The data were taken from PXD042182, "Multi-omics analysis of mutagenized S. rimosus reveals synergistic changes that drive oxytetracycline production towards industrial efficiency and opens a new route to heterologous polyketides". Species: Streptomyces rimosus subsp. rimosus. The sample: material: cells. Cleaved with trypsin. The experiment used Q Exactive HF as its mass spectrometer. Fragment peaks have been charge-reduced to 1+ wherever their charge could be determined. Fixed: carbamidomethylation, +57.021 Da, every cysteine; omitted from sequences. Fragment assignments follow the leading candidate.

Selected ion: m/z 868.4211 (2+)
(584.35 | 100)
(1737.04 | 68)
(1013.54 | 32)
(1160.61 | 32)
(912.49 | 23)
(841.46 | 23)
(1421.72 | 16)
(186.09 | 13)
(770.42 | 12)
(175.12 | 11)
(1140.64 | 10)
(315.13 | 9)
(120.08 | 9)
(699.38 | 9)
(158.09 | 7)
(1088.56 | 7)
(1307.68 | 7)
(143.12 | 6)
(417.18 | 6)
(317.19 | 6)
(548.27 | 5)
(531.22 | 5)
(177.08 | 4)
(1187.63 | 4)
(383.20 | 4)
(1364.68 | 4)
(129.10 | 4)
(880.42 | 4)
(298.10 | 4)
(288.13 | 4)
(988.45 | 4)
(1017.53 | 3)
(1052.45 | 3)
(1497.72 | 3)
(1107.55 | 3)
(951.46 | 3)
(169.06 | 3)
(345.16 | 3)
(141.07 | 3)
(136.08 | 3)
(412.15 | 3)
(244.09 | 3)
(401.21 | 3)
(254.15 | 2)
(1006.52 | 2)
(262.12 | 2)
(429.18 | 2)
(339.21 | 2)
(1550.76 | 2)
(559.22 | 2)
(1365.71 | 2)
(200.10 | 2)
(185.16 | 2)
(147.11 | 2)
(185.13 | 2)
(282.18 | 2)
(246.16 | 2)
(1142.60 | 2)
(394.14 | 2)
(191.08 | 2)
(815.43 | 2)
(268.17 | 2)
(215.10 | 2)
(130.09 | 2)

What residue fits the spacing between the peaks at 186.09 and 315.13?
The separation is 129.04, consistent with glutamate (E) at residue mass 129.04.

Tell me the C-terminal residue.
Arginine, R.

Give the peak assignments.
584.35 [y6] | 1013.54 [y11] | 1160.61 [y12] | 912.49 [y10] | 841.46 [y9] | 1421.72 [y15] | 186.09 [b2] | 770.42 [y8] | 175.12 [y1] | 315.13 [b3] | 120.08 [immonium F] | 699.38 [y7] | 158.09 [a2] | 1307.68 [y13] | 317.19 [y3] | 383.20 [internal DPAV] | 298.10 [b3-NH3] | 169.06 [b2-NH3] | 412.15 [b5-NH3] | 244.09 [internal EGG] | 262.12 [internal GGF] | 429.18 [b5] | 339.21 [internal PAVA] | 1550.76 [y16] | 559.22 [b6-NH3] | 246.16 [y2] | 1142.60 [y12-H2O] | 268.17 [internal PAV]

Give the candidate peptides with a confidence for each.
1) NAEGGFFTAAADPAVAAR	99%

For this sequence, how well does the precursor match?
Using the theoretical m/z of 868.4236, one obtains an error of -2.8 ppm.

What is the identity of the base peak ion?
For m/z 584.35, the assignment is y6: the last 6 residues (PAVAAR), charge 1+.

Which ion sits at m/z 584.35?
mz=584.35; ion=y6; description=the last 6 residues (PAVAAR), charge 1+